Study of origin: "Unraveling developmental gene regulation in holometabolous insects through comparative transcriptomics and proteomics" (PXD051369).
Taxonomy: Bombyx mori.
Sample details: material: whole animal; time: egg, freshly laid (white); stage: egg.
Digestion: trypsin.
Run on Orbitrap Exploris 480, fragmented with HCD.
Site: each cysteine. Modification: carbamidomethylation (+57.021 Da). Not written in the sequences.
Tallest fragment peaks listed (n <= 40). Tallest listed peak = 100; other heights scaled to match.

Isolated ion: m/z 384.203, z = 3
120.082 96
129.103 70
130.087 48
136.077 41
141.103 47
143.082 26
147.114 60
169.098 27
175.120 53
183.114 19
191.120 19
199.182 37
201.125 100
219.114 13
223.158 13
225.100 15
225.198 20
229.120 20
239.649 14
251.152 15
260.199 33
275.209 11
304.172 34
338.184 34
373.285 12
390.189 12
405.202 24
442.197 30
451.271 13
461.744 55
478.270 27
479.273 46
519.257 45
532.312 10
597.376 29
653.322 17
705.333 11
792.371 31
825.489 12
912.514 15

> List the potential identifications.
LDISDEFRR
Certainty: 99%

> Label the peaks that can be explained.
immonium F = 120.08; y1+ = 175.12; a2+ = 201.13; b2+ = 229.12; y3++ = 239.65; y4++ = 304.17; y6++ = 405.20; y7++ = 461.74; y8++ = 519.26; y5-NH3+ = 705.33; y6-NH3+ = 792.37

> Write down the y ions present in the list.
y1, y3, y4, y6, y7 and y8.

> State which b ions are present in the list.
b2.

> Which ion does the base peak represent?
m/z 201.125 is assigned as a2+, that is, the first 2 residues (LD), charge 1+, minus CO.

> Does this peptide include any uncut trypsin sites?
1, on the C-terminal side of R8.